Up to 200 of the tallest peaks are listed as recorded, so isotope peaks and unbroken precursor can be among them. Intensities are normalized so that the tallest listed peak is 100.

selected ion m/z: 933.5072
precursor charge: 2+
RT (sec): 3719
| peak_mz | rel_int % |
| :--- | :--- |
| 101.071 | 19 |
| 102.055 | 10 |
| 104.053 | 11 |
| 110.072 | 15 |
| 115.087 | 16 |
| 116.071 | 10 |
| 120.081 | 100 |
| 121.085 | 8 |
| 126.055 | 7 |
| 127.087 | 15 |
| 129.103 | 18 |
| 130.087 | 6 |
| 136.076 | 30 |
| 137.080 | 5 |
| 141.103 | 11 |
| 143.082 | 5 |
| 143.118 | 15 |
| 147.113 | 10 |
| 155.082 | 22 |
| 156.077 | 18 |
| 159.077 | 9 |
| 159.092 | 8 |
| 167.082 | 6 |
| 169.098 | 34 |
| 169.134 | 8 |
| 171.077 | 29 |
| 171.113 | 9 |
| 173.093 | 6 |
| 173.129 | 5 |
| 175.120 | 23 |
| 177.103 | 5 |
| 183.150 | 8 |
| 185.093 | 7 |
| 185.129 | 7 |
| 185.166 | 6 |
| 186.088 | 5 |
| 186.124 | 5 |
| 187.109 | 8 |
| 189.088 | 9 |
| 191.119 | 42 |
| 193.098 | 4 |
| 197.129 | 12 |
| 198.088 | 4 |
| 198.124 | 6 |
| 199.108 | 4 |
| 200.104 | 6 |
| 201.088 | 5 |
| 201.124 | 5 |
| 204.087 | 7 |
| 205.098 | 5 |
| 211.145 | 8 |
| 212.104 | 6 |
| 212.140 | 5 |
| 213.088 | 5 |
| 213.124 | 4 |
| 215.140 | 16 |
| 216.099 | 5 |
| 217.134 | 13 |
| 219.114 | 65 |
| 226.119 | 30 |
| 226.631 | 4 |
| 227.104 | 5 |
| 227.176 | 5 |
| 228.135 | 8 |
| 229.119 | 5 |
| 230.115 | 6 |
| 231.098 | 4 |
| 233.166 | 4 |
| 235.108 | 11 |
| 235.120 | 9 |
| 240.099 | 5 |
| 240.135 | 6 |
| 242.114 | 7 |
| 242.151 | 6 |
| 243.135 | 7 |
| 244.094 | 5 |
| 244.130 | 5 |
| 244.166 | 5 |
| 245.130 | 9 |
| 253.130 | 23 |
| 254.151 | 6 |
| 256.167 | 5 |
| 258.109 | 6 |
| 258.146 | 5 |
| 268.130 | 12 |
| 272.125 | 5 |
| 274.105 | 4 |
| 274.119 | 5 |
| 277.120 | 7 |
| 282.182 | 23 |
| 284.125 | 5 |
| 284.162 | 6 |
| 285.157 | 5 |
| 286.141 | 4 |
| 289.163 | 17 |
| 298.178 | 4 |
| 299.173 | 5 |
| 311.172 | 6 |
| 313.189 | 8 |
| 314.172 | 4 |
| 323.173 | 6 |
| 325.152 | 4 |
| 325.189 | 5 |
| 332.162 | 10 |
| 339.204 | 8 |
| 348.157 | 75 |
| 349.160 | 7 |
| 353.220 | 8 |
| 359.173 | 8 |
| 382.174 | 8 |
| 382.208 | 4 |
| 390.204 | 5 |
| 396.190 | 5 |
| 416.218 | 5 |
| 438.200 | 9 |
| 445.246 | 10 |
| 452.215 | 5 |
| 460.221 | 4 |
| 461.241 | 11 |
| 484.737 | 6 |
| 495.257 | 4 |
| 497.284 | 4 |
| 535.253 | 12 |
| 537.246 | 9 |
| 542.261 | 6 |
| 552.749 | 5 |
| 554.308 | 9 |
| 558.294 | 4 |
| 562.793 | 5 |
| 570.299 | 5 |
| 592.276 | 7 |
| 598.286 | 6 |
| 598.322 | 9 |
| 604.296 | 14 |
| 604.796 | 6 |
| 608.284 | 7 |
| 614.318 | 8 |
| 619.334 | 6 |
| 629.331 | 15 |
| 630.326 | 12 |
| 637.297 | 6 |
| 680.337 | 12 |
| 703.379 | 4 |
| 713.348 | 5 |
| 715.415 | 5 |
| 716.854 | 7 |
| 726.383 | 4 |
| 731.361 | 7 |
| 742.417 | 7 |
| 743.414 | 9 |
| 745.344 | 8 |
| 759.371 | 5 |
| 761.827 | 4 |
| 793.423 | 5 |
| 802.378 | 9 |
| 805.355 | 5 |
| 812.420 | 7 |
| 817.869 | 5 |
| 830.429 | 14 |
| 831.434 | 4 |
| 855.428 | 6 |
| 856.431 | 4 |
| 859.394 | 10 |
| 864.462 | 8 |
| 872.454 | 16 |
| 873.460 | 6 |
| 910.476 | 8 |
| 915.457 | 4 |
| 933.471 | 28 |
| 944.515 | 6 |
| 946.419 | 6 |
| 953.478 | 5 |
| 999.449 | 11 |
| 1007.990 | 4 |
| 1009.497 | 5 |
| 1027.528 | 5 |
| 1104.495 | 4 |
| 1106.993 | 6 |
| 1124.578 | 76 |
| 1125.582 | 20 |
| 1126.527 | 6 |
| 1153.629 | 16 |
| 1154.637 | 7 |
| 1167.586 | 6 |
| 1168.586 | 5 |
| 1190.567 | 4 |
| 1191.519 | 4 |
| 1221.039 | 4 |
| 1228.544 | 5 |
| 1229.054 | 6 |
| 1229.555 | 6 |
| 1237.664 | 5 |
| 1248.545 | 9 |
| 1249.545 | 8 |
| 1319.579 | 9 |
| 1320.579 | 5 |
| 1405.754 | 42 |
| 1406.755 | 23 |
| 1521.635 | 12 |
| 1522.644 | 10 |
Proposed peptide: AFELPALPYAINALEPH - 90%
Calculated mass: 1864.9723 Da | Backbone bonds with an ion: 14 of 16 | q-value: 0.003 | Observed mass: 1865.000 Da | Stretches of unproven order: A1-F2, N12-A13
Ion assignments:
120.08  imm(F)
1124.58  y_10
348.16  b_3
219.11  b_2
1405.75  y_13
191.12  a_2
136.08  imm(Y)
253.13  y_2
282.18  int LPA
1406.76  y_13 isotope
1125.58  y_10 isotope
156.08  y_1
629.33  b_6
110.07  imm(H)
680.34  y_6
630.33  int PYAINA
461.24  b_4
102.06  imm(E)
445.25  int ALPY
332.16  int PYA
235.12  y_2-H2O
121.09  imm(F) isotope
864.46  y_8
382.17  y_3
742.42  b_7
349.16  b_3 isotope
619.33  y_11++
1027.53  y_9
299.17  int AIN
793.42  y_7
390.20  int FEL
562.79  y_10++
1237.66  y_11
137.08  imm(Y) isotope
558.29  b_5
495.26  y_4
314.17  int ALE
703.38  y_13++

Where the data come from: The peptides come from proteins digested with trypsin. Spectra from Orbitrap Exploris 480, fragmentation method HCD.